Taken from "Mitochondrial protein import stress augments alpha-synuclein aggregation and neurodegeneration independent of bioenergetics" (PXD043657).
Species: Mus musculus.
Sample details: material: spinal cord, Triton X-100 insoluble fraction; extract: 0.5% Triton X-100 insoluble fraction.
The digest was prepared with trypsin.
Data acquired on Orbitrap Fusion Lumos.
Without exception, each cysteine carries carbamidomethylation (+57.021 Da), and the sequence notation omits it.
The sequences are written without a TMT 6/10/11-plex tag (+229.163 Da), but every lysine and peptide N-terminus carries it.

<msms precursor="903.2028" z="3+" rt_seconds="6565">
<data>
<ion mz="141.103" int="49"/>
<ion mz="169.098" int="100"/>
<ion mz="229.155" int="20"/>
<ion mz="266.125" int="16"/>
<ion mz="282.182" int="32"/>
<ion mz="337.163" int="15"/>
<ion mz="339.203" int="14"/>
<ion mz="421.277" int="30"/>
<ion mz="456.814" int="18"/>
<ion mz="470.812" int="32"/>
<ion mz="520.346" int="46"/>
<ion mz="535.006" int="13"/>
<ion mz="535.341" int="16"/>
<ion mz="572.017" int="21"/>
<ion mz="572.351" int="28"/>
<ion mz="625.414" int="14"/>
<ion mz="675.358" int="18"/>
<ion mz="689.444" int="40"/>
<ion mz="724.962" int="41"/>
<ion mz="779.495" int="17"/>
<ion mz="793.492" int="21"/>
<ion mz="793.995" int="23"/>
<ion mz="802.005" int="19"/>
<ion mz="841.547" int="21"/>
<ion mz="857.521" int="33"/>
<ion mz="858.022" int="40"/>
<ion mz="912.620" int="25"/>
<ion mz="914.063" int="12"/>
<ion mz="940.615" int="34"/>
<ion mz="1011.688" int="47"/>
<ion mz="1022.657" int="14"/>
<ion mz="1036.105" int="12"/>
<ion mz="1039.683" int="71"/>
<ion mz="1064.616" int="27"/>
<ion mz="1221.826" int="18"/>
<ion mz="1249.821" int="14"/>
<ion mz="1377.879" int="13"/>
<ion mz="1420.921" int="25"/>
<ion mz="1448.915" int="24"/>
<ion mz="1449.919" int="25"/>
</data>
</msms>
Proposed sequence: RLTIQVVPIQAHQIENGALPALP
Confidence: 90%
PTMs: only the fixed ones
Calculated monoisotopic mass: 2706.5748 Da
Precursor mass error: +4.4 ppm
Matched intensity: 84%
Backbone bonds with an ion: 10 of 22
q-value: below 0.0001
Organism: Mus musculus
Annotated peaks:
- y2, 229.155
- b5, 841.547
- b5++, 421.277
- b6, 940.615
- b6++, 470.812
- b7, 1039.683
- b7++, 520.346
- b9, 1249.821
- b9++, 625.414
- b10, 1377.879
- b10++, 689.444
- b11, 1448.915
- b11++, 724.962
- b12++, 793.492
- b13++, 857.521
- b14++, 914.063
- y3-H2O, 282.182
- b7-NH3, 1022.657
- a6, 912.620
- a7, 1011.688
- a9, 1221.826
- a11, 1420.921
- PA-CO internal, 141.103
- PA internal, 169.098
- HQ internal, 266.125
- QAH internal, 337.163
- PIQ internal, 339.203
- PIQAHQ internal, 675.358
- b12++ M+1, 793.995
- b13++ M+1, 858.022
- b11 M+1, 1449.919